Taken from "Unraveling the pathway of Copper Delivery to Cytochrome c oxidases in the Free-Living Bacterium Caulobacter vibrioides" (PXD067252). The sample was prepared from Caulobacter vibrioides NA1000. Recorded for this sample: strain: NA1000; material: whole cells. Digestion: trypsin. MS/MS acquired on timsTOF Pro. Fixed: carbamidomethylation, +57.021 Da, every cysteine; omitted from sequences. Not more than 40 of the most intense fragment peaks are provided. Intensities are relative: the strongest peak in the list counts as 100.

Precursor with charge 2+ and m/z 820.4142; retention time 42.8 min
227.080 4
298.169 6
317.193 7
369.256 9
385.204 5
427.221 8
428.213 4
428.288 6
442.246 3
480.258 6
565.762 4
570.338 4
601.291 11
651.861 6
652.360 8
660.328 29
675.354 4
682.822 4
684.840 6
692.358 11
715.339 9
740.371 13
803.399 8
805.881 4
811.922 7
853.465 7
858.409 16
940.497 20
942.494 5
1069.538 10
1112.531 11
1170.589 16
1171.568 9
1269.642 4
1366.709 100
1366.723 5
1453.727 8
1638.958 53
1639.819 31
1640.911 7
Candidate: WSPVTESLLM(+15.99)YAAR (confidence 99%)
PTMs: oxidation on M10
Formula: C74H114N18O22S
Precursor error: +3.8 ppm
Backbone bonds with an ion: 10 of 13
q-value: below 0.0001
Protein: Thymidylate kinase (tmk, Q9RQJ9)
Residues: 62-75
Organism: Caulobacter vibrioides
Explained peaks: 317.19 is y3, 427.22 is internal-PVTE, 480.26 is y4, 675.35 is y12-17(2+), 740.37 is y6, 853.47 is y7, 940.50 is y8, 1069.54 is y9, 1170.59 is y10, 1269.64 is y11, 1366.71 is y12, 1453.73 is y13, 1639.82 is precursor